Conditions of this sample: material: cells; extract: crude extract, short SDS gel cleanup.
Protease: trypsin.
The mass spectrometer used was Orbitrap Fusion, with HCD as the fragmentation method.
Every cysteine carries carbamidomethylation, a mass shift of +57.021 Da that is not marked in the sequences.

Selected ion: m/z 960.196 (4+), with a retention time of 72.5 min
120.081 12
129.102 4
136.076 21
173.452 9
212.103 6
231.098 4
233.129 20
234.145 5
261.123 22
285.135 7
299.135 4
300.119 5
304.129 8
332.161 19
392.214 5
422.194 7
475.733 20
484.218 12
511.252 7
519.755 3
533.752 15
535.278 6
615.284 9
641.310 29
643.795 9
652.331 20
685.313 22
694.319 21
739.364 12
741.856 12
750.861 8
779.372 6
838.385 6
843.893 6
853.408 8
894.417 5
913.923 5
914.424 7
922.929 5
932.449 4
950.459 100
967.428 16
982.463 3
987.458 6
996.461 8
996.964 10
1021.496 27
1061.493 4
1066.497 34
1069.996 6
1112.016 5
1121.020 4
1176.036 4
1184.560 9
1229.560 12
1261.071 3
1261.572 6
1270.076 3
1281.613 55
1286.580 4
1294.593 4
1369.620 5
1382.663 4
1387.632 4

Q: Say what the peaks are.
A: 234.145 [y2+ +SK], 392.214 [y4+ +SA], 652.331 [y6+ +PY], 739.364 [y7+ +S], 853.408 [y8+ +N], 950.459 [y9+ +P], 475.733 [y9++], 1021.496 [y10+ +A], 511.252 [y10++], 1184.560 [y11+ +Y], 1281.613 [y12+ +P], 641.310 [y12++], 1382.663 [y13+ +T], 285.135 [b2+ +FH], 422.194 [b3+ +H], 535.278 [b4+ +I], 838.385 [b7+ +STD], 967.428 [b8+ +E], 484.218 [b8++], 1066.497 [b9+ +V], 533.752 [b9++], 1229.560 [b10+ +Y], 615.284 [b10++], 1286.580 [b11+ +G], 643.795 [b11++], 1387.632 [b12+ +T], 694.319 [b12++], 750.861 [b13++ +L], 779.372 [b14++ +G], 843.893 [b15++ +E], 894.417 [b16++ +T], 922.929 [b17++ +G], 996.461 [b18++ +F], 1069.996 [b19++ +F], 129.102 [y1-H2O+], 932.449 [y9-H2O+], 1369.620 [b12-H2O+], 685.313 [b12-H2O++], 741.856 [b13-H2O++], 913.923 [b17-H2O++], 987.458 [b18-H2O++], 1176.036 [b21-H2O++], 1270.076 [b23-H2O++], 212.103 [PN internal], 231.098 [ET internal], 233.129 [PY-CO internal], 261.123 [PY internal], 299.135 [PNS internal], 332.161 [PYA internal], 120.081 [imm F], 136.076 [imm Y], 914.424 [b17-H2O++ 13C], 996.964 [b18++ 13C]

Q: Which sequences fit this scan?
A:
* FHHISTDEVYGTLGETGFFTESTPYAPNSPYSASK, 99%

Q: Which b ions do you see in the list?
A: b2, b3, b4, b7, b8, b9, b10, b11, b12, b13, b14, b15, b16, b17, b18 and b19.